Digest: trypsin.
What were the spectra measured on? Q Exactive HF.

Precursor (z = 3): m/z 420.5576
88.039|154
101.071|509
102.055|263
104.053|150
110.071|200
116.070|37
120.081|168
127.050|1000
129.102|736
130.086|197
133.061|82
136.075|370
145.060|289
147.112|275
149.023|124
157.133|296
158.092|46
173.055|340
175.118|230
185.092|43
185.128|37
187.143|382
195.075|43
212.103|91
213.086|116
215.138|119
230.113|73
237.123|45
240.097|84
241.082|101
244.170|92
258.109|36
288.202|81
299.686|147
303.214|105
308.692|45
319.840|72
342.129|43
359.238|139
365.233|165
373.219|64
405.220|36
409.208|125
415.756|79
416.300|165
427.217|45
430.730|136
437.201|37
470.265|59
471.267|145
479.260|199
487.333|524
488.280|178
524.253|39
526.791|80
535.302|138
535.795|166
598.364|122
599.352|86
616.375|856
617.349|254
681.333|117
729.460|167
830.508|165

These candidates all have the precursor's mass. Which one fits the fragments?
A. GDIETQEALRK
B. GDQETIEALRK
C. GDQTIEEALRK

Option B, GDQETIEALRK. How many b and y ions match? 8 for A, 12 for B and 9 for C.

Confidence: high, 99%
Assignments: 147.112 (y1); 303.214 (y2); 416.300 (y3); 487.333 (y4); 244.170 (y4^2); 616.375 (y5); 308.692 (y5^2); 729.460 (y6); 365.233 (y6^2); 830.508 (y7); 415.756 (y7^2); 173.055 (b2); 129.102 (y1-H2O); 130.086 (y1-NH3); 598.364 (y5-H2O); 599.352 (y5-NH3); 299.686 (y5-H2O^2); 535.302 (y9-H2O^2); 535.795 (y9-NH3^2); 145.060 (a2); 88.039 (D immonium); 101.071 (Q immonium); 102.055 (E immonium)